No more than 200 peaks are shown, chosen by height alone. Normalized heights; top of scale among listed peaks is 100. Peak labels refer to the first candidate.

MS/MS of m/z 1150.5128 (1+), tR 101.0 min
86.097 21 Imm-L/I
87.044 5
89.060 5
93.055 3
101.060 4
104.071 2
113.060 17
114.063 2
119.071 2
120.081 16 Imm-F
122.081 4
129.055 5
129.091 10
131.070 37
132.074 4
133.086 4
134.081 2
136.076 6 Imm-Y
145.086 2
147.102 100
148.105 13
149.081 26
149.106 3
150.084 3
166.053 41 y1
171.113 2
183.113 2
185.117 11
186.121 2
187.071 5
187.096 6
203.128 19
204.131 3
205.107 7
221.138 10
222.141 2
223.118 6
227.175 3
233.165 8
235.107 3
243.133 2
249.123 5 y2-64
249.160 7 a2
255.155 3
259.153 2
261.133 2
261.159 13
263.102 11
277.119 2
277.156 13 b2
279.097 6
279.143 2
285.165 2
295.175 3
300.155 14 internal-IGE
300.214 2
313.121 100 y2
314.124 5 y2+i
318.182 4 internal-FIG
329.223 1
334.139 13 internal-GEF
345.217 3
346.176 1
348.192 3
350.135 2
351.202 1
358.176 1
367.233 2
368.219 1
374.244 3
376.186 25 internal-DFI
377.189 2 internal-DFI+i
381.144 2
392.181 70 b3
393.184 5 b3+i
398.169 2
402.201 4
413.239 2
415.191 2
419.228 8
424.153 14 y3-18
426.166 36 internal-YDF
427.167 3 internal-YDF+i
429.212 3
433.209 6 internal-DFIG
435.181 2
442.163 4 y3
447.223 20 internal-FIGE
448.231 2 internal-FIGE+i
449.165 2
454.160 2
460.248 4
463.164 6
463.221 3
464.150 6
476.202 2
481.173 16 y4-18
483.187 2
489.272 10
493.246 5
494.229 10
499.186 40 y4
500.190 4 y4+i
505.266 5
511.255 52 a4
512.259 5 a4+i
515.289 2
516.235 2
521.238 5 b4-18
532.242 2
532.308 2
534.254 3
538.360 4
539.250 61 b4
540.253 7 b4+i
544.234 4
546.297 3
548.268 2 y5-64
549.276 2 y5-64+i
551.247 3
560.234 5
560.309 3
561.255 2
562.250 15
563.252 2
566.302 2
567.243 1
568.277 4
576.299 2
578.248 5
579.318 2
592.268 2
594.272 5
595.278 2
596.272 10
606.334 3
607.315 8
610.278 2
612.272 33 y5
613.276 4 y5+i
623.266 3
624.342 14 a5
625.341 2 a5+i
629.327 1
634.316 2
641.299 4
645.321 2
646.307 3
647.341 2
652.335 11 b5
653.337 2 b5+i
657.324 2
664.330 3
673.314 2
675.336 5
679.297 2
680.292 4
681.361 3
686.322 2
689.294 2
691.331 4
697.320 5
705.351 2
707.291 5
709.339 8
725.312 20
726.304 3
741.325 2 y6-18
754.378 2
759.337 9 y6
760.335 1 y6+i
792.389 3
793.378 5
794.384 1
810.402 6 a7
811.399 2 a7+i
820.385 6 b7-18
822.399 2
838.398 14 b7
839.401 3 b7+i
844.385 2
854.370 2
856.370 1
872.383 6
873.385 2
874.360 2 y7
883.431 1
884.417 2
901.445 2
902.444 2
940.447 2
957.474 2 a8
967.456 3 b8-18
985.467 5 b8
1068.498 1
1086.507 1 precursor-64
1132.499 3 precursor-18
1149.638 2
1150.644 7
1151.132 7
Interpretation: IYDFIGEFM[Oxidation] (99%)
Formula: C55H75N9O16S
Monoisotopic mass: 1149.5052 Da
Matched intensity: 51%
Backbone bonds with an ion: 7 of 8
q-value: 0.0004
Protein match: BOS complex subunit TMEM147 (TMEM147, Q9BVK8)
Organism: Homo sapiens
Measured neutral mass: 1149.506 Da
Residues the ladder does not order: I1-Y2

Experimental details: Species: Homo sapiens. Sample conditions: strain: HMy2.C1R transfected with HLA-B*40:02; material: B lymphoblastoid cells; extract: HLA class I-bound peptides (W6/32 immunoaffinity, acid elution). The workflow contained no protease digestion step. Spectra from Q Exactive, fragmentation method HCD.